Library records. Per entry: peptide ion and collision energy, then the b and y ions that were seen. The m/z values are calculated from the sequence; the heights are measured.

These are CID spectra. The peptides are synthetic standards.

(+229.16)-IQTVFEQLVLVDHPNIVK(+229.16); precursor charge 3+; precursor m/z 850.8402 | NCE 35
- 343.2543, 100 b1
- 351.7392, 10 y4++
- 376.2757, 180 y1
- 400.2656, 40 y5++
- 468.7950, 90 y6++
- 471.3128, 50 b2
- 475.3441, 130 y2
- 526.3085, 60 y7++
- 572.3605, 80 b3
- 575.8427, 40 y8++
- 588.4282, 60 y3
- 632.3848, 100 y9++
- 671.4290, 250 b4
- 681.9189, 40 y10++
- 702.4711, 120 y4
- 738.4610, 30 y11++
- 799.5239, 999 y5
- 802.4903, 50 y12++
- 818.4974, 230 b5
- 876.4983, 130 b13++
- 925.0247, 30 b14++
- 936.5828, 100 y6
- 940.5458, 80 y14++
- 947.5400, 110 b6
- 982.0461, 60 b15++
- 990.0800, 30 y15++
- 1038.5881, 70 b16++
- 1040.6039, 50 y16++
- 1051.6097, 180 y7
- 1075.5985, 160 b7
- 1088.1224, 80 b17++
- 1104.6332, 130 y17++
- 1150.6782, 80 y8
- 1188.6826, 130 b8
- 1263.7622, 70 y9
- 1287.7510, 110 b9
- 1362.8307, 20 y10
- 1400.8351, 70 b10
- 1499.9034, 50 b11
- 1614.9304, 140 b12

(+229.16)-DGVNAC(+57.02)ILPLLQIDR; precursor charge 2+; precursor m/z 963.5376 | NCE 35
- 290.1459, 10 y2
- 345.1971, 220 b1
- 402.2186, 150 b2
- 403.2299, 60 y3
- 501.2870, 230 b3
- 531.2885, 90 y4
- 615.3300, 320 b4
- 644.3726, 110 y5
- 686.3671, 250 b5
- 757.4567, 60 y6
- 846.3977, 519 b6
- 854.5094, 899 y7
- 967.5935, 70 y8
- 1072.5658, 999 b8
- 1080.6776, 180 y9
- 1169.6187, 20 b9
- 1240.7083, 310 y10
- 1282.7026, 150 b10
- 1311.7454, 220 y11
- 1395.7867, 150 b11
- 1425.7882, 360 y12
- 1523.8453, 60 b12
- 1524.8567, 110 y13
- 1581.8782, 340 y14
- 1636.9293, 20 b13
- 1751.9563, 440 b14

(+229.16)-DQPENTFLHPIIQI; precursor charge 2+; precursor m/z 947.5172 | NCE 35
- 345.1971, 60 b1
- 373.2445, 30 y3
- 473.2557, 80 b2
- 583.3813, 330 y5
- 656.3302, 549 b9++
- 699.3511, 60 b4
- 704.8566, 180 b10++
- 720.4403, 80 y6
- 761.3986, 500 b11++
- 813.3940, 50 b5
- 817.9406, 999 b12++
- 833.5244, 20 y7
- 881.9699, 909 b13++
- 914.4417, 80 b6
- 980.5928, 20 y8
- 1061.5101, 240 b7
- 1081.6405, 10 y9
- 1174.5941, 769 b8
- 1195.6833, 20 y10
- 1311.6531, 939 b9
- 1421.7787, 60 y12
- 1521.7899, 10 b11
- 1549.8373, 20 y13

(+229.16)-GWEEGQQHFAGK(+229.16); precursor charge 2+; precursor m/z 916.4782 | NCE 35
- 287.1917, 80 b1
- 376.2757, 120 y1
- 433.2972, 450 y2
- 473.2710, 200 b2
- 504.3343, 629 y3
- 551.3038, 20 y8++
- 591.2805, 50 b8++
- 602.3136, 599 b3
- 615.8251, 40 y9++
- 651.4027, 769 y4
- 664.8147, 30 b9++
- 680.3464, 20 y10++
- 700.3333, 30 b10++
- 728.8440, 20 b11++
- 731.3562, 709 b4
- 773.3860, 90 y11++
- 788.4617, 999 y5
- 1044.5787, 689 y7
- 1101.6002, 679 y8
- 1181.5537, 539 b8
- 1230.6428, 350 y9
- 1328.6221, 400 b9
- 1359.6854, 130 y10
- 1399.6592, 270 b10
- 1456.6807, 120 b11
- 1545.7648, 60 y11

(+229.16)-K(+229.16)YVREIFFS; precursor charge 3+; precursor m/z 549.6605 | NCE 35
- 253.1183, 66 y2
- 294.2177, 49 b1++
- 375.7494, 16 b2++
- 425.2836, 49 b3++
- 503.3341, 66 b4++
- 530.7767, 16 y8++
- 567.8554, 164 b5++
- 624.3975, 295 b6++
- 697.9316, 999 b7++
- 771.4659, 377 b8++
- 1060.5463, 33 y8

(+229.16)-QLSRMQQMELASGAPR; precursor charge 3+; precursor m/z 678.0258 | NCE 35
- 272.1717, 71 y2
- 343.2088, 71 y3
- 357.7266, 119 b4++
- 358.2288, 285 b1
- 400.2303, 119 y4
- 400.7167, 71 y8++
- 423.2469, 48 b5++
- 471.3128, 238 b2
- 487.2623, 476 y5
- 530.2662, 48 y10++
- 551.3055, 404 b7++
- 558.3448, 642 b3
- 594.2955, 71 y11++
- 616.8257, 262 b8++
- 659.8157, 404 y12++
- 671.3835, 380 y7
- 681.3470, 428 b9++
- 714.4460, 48 b4
- 737.8663, 880 y13++
- 773.4076, 738 b11++
- 781.3823, 214 y14++
- 800.4261, 500 y8
- 816.9236, 333 b12++
- 837.9244, 523 y15++
- 845.4865, 904 b5
- 880.9529, 999 b14++
- 929.4792, 380 b15++
- 931.4666, 380 y9
- 973.5450, 48 b6
- 1059.5251, 95 y10
- 1101.6036, 48 b7
- 1187.5837, 48 y11
- 1318.6243, 71 y12
- 1361.6868, 24 b9

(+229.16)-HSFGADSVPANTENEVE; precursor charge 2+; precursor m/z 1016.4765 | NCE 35
- 367.2291, 33 b1
- 454.2611, 49 b2
- 601.3296, 65 b3
- 619.2570, 16 y5
- 656.8278, 65 b11++
- 658.3510, 65 b4
- 707.3516, 33 b12++
- 720.3046, 49 y6
- 729.3881, 98 b5
- 771.8729, 197 b13++
- 828.8944, 442 b14++
- 834.3476, 65 y7
- 844.4151, 491 b6
- 893.4157, 639 b15++
- 905.3847, 49 y8
- 931.4471, 262 b7
- 942.9499, 639 b16++
- 1002.4374, 590 y9
- 1030.5155, 999 b8
- 1101.5059, 33 y10
- 1127.5682, 33 b9
- 1188.5378, 33 y11
- 1198.6053, 115 b10
- 1312.6483, 98 b11
- 1413.6960, 65 b12
- 1431.6234, 33 y14
- 1542.7386, 49 b13

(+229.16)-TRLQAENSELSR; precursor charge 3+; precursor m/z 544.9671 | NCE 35
- 175.1190, 70 y1
- 244.1631, 50 b2++
- 262.1510, 30 y2
- 300.7052, 20 b3++
- 331.2179, 10 b1
- 364.7345, 40 b4++
- 375.2350, 240 y3
- 400.2530, 40 b5++
- 464.7743, 210 b6++
- 487.3190, 20 b2
- 504.2776, 60 y4
- 521.7958, 90 b7++
- 565.3118, 130 b8++
- 573.7911, 10 y10++
- 591.3097, 110 y5
- 600.4031, 50 b3
- 629.8331, 999 b9++
- 651.8417, 20 y11++
- 686.3751, 230 b10++
- 705.3526, 220 y6
- 728.4617, 10 b4
- 729.8911, 200 b11++
- 799.4988, 10 b5
- 834.3952, 80 y7
- 905.4323, 80 y8
- 928.5413, 20 b6
- 1146.5750, 20 y10
- 1258.6589, 10 b9

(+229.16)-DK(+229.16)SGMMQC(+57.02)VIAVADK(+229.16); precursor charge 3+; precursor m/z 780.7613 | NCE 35
- 331.2077, 10 y4++
- 345.1971, 50 b1
- 376.2757, 340 y1
- 472.8026, 20 y7++
- 489.2781, 40 b5++
- 491.3027, 200 y2
- 554.7984, 70 b6++
- 562.3398, 529 y3
- 616.8472, 30 y9++
- 618.8277, 180 b7++
- 661.4082, 400 y4
- 698.8430, 649 b8++
- 702.4550, 180 b2
- 732.4453, 529 y5
- 748.3772, 759 b9++
- 804.9193, 999 b10++
- 840.4378, 759 b11++
- 845.5294, 360 y6
- 846.5085, 120 b4
- 889.9720, 719 b12++
- 925.4905, 300 b13++
- 944.5978, 100 y7
- 977.5490, 20 b5
- 983.0040, 180 b14++
- 998.5433, 90 y14++
- 1104.6284, 90 y8
- 1108.5895, 30 b6
- 1232.6870, 10 y9
- 1236.6481, 30 b7
- 1495.7472, 20 b9

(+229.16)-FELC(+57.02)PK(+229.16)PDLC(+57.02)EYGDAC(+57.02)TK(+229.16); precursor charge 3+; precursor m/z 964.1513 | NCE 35
- 376.2757, 40 y1
- 377.2386, 50 b1
- 477.3234, 30 y2
- 506.2812, 150 b2
- 617.3569, 130 b6++
- 619.3653, 90 b3
- 637.3541, 60 y3
- 708.3912, 350 y4
- 723.3337, 999 y10++
- 779.3959, 170 b4
- 780.8472, 110 y11++
- 823.4181, 40 y5
- 829.3736, 30 y12++
- 859.9542, 70 b10++
- 876.4487, 10 b5
- 880.4396, 130 y6
- 924.4755, 190 b11++
- 1006.0071, 40 b12++
- 1008.0026, 20 y13++
- 1034.5178, 40 b13++
- 1043.5029, 130 y7
- 1056.5289, 240 y14++
- 1092.0312, 440 b14++
- 1127.5498, 70 b15++
- 1136.5443, 100 y15++
- 1172.5455, 40 y8
- 1193.0863, 100 y16++
- 1207.5652, 30 b16++
- 1233.7065, 50 b6
- 1257.6075, 70 y17++
- 1332.5762, 100 y9
- 1445.6603, 280 y10
- 1657.7399, 90 y12

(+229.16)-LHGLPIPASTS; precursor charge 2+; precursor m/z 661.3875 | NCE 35
- 294.1296, 20 y3
- 343.2543, 20 b1
- 374.2394, 10 b5++
- 430.7814, 80 b6++
- 462.2195, 789 y5
- 479.3078, 30 b7++
- 480.3132, 60 b2
- 514.8264, 130 b8++
- 537.3347, 20 b3
- 558.3423, 130 b9++
- 575.3035, 10 y6
- 608.8662, 140 b10++
- 650.4187, 320 b4
- 672.3563, 80 y7
- 747.4715, 10 b5
- 785.4404, 10 y8
- 842.4618, 30 y9
- 860.5555, 999 b6
- 1028.6454, 20 b8

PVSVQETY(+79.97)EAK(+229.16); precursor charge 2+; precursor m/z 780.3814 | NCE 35
- 284.1605, 60 b3
- 376.2757, 470 y1
- 383.2289, 60 b4
- 447.3128, 250 y2
- 460.7200, 30 y5++
- 511.2875, 170 b5
- 525.2413, 30 y6++
- 576.3555, 250 y3
- 589.2706, 80 y7++
- 638.8048, 40 y8++
- 640.3301, 160 b6
- 682.3209, 120 y9++
- 731.8550, 999 y10++
- 741.3777, 490 b7
- 819.3851, 260 y4
- 920.4328, 360 y5
- 984.4074, 50 b8
- 1049.4753, 10 y6
- 1113.4500, 70 b9
- 1177.5339, 20 y7
- 1184.4871, 80 b10
- 1276.6024, 60 y8
- 1363.6344, 80 y9

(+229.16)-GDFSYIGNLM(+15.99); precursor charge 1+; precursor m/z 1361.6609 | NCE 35
- 402.2186, 280 b2
- 450.2017, 10 y4
- 549.2870, 190 b3
- 563.2858, 40 y5
- 636.3190, 370 b4
- 726.3491, 20 y6
- 799.3824, 889 b5
- 813.3811, 30 y7
- 912.4664, 999 b6
- 960.4495, 40 y8
- 969.4879, 230 b7
- 1083.5309, 599 b8
- 1196.6149, 619 b9